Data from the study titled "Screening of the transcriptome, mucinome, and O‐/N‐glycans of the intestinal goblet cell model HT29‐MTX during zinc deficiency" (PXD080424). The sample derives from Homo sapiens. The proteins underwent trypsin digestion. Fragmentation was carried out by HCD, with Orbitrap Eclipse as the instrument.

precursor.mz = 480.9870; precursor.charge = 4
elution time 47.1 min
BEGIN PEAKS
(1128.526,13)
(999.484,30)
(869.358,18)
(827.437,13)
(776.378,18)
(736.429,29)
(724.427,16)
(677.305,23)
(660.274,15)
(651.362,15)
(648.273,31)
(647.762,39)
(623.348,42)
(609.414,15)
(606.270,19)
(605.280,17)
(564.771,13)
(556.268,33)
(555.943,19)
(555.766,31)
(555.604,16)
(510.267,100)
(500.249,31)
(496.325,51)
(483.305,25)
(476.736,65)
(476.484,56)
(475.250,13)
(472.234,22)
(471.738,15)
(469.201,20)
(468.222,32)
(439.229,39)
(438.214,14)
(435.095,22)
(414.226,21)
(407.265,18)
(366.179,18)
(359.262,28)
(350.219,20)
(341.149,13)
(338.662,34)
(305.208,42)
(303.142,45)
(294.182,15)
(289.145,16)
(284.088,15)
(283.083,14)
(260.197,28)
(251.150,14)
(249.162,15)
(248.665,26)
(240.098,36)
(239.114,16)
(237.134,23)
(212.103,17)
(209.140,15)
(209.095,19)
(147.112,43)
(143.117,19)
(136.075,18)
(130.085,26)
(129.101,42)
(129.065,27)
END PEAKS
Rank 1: QQTQHAVEGDCDIHVLK
How sure: very strong
Also possible: none close
Modifications: none | Error: +1.5 ppm | Bonds covered: 11 of 16 | Protein match: Alpha-2-HS-glycoprotein (AHSG, P12763)
Explained peaks: y1-H2O+ 129.101; y1-NH3+ 130.085; y1+ 147.112; int HV-CO 209.140; int HV 237.134; b2-H2O+ 239.114; b2-NH3+ 240.098; y4++ 248.665; int IH 251.150; y2+ 260.197; b5-H2O++ 303.142; y5++ 305.208; b6-H2O++ 338.662; b3-NH3+ 341.149; int IHV 350.219; y3+ 359.262; int DIH 366.179; y7++ 414.226; b4-H2O+ 468.222; b4-NH3+ 469.201; y8++ 471.738; prec-H2O++++ 476.484; prec-NH3++++ 476.736; y4+ 496.325; y9++ 500.249; y15+++ 555.604; y10-H2O++ 555.766; y15+++ isotope 555.943; y10-NH3++ 556.268; y10++ 564.771; b5-H2O+ 605.280; b5-NH3+ 606.270; y5+ 609.414; b12-H2O++ 647.762; b6-NH3+ 677.305; y6+ 724.427; b7-NH3+ 776.378; y7+ 827.437; y9+ 999.484; y10+ 1128.526